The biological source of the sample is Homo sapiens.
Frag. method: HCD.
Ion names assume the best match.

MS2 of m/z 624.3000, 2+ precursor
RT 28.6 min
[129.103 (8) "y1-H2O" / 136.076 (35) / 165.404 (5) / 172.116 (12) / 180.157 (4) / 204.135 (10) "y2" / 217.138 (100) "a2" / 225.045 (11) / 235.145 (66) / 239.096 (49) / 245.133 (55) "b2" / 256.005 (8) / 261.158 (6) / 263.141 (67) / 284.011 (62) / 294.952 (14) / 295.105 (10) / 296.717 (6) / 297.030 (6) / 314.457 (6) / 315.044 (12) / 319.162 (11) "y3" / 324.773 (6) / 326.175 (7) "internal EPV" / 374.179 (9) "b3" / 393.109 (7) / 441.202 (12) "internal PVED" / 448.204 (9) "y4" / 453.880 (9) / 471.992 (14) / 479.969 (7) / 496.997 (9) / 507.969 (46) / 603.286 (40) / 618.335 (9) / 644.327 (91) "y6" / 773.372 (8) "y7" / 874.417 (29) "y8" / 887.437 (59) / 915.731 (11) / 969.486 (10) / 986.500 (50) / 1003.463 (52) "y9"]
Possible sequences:
1. MLETEPVEDGK [99%]
PTMs: none
Formula: C52H86N12O21S
Calculated mass: 1246.5751 Da
Mass error: +8.3 ppm
Explained intensity: 38%
Bond coverage: 7 of 10